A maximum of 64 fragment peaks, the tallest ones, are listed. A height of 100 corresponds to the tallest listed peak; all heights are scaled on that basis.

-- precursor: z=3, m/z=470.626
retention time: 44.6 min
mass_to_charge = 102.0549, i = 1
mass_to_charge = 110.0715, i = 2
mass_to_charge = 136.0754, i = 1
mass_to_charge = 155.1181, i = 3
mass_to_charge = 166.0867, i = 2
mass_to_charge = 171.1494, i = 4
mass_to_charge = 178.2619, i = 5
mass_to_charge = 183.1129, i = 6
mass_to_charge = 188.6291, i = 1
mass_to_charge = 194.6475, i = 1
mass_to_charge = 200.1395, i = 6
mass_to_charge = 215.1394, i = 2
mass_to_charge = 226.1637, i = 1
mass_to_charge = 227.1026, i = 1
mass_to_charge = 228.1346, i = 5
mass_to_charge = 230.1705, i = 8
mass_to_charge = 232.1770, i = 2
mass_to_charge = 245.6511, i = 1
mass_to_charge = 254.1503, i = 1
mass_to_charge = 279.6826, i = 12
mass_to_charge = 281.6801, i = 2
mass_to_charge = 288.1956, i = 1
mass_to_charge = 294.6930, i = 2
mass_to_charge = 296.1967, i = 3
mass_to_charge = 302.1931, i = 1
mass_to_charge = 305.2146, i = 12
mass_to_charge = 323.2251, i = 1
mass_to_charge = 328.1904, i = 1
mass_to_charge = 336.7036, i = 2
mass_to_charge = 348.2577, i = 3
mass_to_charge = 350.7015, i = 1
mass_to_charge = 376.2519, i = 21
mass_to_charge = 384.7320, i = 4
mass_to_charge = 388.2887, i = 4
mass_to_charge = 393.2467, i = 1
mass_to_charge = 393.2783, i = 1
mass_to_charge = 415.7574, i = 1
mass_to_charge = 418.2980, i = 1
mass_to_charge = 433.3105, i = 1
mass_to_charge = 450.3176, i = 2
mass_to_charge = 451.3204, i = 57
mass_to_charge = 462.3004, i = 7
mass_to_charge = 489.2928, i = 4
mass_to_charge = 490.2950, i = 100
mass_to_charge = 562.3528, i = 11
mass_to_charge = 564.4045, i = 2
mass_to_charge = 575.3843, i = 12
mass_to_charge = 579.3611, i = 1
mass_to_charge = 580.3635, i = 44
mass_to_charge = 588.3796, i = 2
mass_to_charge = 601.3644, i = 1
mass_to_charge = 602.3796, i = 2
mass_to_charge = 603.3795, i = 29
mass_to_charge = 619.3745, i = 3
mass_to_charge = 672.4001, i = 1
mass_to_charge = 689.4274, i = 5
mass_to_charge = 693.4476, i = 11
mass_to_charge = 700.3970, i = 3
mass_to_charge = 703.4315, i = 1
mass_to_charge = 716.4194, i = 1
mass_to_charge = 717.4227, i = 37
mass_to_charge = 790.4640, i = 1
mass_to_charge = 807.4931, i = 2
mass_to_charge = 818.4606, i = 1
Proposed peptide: [TMTpro]-ANINIEK[TMTpro], probability 0.99
Explained intensity: 79%; Protein match: Ras-related protein Rab-10 (Rab10, P61027); Location: 155-161; Organism: Mus musculus; Neutral mass: 1408.856 Da; Order taken from the database: none
Fragment assignments: 451.3204 -> y1, 226.1637 -> y1 2+, 580.3635 -> y2, 693.4476 -> y3, 807.4931 -> y4, 376.2519 -> b1, 490.2950 -> b2, 603.3795 -> b3, 717.4227 -> b4, 433.3105 -> y1-H2O, 562.3528 -> y2-H2O, 281.6801 -> y2-H2O 2+, 790.4640 -> y4-NH3, 700.3970 -> b4-NH3, 348.2577 -> a1, 462.3004 -> a2, 575.3843 -> a3, 689.4274 -> a4, 200.1395 -> internal NI-CO, 228.1346 -> internal NI, 102.0549 -> immonium E, 305.2146 -> whole tag

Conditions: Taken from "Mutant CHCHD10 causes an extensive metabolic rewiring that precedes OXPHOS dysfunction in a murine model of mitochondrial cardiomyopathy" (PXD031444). The origin of the sample is Mus musculus. Sample details: material: heart. Peptides were generated by digestion with trypsin. Instrument and fragmentation method: Orbitrap Fusion Lumos, HCD.